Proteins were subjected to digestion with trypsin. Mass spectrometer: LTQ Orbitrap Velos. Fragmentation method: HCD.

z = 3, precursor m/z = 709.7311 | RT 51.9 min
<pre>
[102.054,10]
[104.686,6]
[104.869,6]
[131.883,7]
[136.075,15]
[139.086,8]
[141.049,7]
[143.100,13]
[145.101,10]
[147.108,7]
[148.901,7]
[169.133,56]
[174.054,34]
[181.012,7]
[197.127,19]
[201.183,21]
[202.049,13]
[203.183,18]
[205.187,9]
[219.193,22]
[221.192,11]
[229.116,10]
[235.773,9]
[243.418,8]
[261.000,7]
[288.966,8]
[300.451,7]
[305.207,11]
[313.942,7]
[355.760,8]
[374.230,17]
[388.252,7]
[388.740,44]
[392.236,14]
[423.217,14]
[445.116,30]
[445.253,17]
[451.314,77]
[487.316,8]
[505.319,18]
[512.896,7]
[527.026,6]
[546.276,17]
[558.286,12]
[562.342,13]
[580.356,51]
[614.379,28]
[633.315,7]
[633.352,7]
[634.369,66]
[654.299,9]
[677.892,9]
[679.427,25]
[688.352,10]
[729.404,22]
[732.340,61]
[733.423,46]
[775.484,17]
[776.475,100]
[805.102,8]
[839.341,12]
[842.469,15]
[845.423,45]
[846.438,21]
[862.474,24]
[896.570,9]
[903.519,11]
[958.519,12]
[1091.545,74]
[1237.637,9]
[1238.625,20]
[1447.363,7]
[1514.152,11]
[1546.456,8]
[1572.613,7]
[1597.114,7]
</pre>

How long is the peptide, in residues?
Residues: 13.

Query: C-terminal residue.
K, that is, lysine.

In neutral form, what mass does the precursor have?
In daltons, 2126.171, from (m/z − 1.00728) × 3.

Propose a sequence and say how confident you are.
[+304.2054]-SIEVENDFLPVEK[+304.2054] (99%)

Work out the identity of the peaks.
* 776.475 = y4
* 451.314 = y1
* 1091.545 = b7
* 634.369 = b3
* 169.133 = int PV-CO
* 580.356 = y2
* 733.423 = b4
* 388.740 = y4++
* 679.427 = y3
* 862.474 = b5
* 1238.625 = b8
* 197.127 = int PV
* 505.319 = b2
* 392.236 = b1
* 562.342 = y2-H2O
* 958.519 = b6-H2O
* 305.207 = intact tag
* 102.054 = immonium E
* 229.116 = int EV
* 487.316 = b2-H2O
* 633.352 = y8++

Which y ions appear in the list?
y1, y2, y3, y4 and y8.